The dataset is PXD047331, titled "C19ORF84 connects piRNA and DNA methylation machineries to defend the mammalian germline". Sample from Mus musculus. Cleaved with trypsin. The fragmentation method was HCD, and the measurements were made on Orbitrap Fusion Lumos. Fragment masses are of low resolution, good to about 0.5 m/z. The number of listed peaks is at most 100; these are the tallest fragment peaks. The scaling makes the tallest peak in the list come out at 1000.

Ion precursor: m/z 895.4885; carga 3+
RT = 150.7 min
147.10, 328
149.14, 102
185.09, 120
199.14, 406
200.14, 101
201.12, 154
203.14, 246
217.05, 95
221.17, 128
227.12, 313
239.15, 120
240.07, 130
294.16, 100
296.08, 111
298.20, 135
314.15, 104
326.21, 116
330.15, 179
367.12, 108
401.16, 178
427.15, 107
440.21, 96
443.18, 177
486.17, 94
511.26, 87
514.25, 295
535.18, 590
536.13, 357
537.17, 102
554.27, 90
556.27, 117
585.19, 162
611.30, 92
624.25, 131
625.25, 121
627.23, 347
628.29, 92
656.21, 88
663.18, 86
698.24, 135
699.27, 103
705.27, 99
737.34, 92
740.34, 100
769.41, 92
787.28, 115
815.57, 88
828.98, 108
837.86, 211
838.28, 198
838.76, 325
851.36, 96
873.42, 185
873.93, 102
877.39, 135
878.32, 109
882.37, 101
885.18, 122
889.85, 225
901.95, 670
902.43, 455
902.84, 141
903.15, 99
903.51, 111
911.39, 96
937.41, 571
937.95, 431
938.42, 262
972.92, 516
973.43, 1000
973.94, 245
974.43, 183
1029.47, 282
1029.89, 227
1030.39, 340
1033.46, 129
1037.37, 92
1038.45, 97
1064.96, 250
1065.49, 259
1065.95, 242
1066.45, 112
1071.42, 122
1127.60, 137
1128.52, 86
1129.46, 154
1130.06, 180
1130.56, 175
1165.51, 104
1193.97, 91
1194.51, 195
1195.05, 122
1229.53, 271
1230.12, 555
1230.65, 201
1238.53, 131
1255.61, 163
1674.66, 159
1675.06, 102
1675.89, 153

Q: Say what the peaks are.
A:
147.10  y1
294.16  y2
1037.37  y9
1165.51  y10
1674.66  y15
837.86  y15^2
901.95  y17^2
937.41  y18^2
973.43  y19^2
1029.47  y20^2
1064.96  y21^2
1129.46  y22^2
1194.51  y23^2
1230.12  y24^2
227.12  b2
298.20  b3
427.15  b4
556.27  b5
627.23  b6
740.34  b7
882.37  b9
705.27  y6-NH3
815.57  b17-H2O^2
199.14  a2
628.29  b6 iso1

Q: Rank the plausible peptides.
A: IIAEEAIAAGAPVEALKDSLGEELFK (0.99)